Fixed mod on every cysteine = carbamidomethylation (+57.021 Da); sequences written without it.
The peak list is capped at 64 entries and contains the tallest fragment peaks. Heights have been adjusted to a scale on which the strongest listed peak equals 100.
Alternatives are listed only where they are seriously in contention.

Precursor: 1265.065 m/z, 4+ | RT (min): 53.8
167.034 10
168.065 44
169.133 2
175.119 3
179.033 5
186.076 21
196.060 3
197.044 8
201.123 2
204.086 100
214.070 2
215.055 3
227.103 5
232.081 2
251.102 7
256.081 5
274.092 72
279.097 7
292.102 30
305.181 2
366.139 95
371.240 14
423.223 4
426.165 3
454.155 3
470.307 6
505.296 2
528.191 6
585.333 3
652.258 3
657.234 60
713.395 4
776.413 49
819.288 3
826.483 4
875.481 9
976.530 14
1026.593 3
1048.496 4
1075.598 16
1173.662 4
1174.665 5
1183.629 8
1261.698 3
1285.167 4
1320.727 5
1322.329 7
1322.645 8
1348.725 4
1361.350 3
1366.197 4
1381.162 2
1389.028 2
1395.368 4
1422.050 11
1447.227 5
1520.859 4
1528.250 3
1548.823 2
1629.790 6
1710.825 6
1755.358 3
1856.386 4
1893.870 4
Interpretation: VSNQTLSLFFTVLQDVPVR with an N-glycan of about 2894 Da, composition not settled
Certainty: 0.90
Precursor neutral mass: 5056.231 Da
Peak identities:
- oxonium HexNAc-2H2O, 168.065
- y1, 175.119
- oxonium HexNAc-H2O, 186.076
- internal LS, 201.123
- oxonium HexNAc, 204.086
- oxonium NeuAc-H2O, 274.092
- oxonium NeuAc, 292.102
- oxonium HexHexNAc, 366.139
- y3, 371.240
- y4, 470.307
- oxonium Hex2HexNAc, 528.191
- y5, 585.333
- oxonium HexHexNAcNeuAc, 657.234
- y6, 713.395
- y7, 826.483
- y9, 1026.593
- y10, 1173.662
- y10+i, 1174.665
- Y1^2, 1183.629
- Y2^2, 1285.167
- y11, 1320.727
- Y3^2, 1366.197
- Y4^2, 1447.227
- y13, 1520.859
- Y5^2, 1528.250

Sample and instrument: Sample conditions: material: plasma. Protease used: trypsin. Fragmentation mode: HCD.